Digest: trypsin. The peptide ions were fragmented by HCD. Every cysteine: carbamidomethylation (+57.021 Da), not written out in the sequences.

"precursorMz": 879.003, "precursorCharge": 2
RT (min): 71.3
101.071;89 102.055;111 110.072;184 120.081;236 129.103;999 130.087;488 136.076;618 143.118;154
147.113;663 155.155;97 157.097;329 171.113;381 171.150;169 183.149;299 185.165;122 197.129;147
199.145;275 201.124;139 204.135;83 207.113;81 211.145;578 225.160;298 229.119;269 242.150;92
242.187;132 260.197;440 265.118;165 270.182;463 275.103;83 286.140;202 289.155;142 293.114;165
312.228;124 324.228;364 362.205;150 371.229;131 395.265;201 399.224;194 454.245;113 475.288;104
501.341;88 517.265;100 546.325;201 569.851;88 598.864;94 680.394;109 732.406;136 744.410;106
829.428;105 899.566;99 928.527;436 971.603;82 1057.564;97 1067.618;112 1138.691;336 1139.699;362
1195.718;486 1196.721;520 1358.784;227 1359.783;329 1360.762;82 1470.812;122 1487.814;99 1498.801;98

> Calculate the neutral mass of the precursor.
1755.991 Da, where the mass equals 2 times (m/z − 1.00728).

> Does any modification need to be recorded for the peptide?
Negative.

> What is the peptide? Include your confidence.
LGVEYGPAAIREAGLLK, probability 0.99

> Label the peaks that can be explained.
y1	147.113
y2	260.197
y5	501.341
y8	899.566
y11	1138.691
y11++	569.851
y12	1195.718
y13	1358.784
y14	1487.814
y14++	744.410
b2	171.113
b3	270.182
b4	399.224
y1-H2O	129.103
y1-NH3	130.087
a2	143.118
a3	242.187
a4	371.229
internal-AGL	242.150
internal-GVE	286.140
imm(E)	102.055
imm(Y)	136.076
y11 isotope	1139.699
y12 isotope	1196.721
y13 isotope	1359.783

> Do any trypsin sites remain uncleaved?
No cut occurred after R11, so the count is 1.

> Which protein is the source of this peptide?
Arginase-2, mitochondrial (Arg2, O08691), residues 40 to 56.

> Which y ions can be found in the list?
y1, y2, y5, y8, y11, y12, y13 and y14.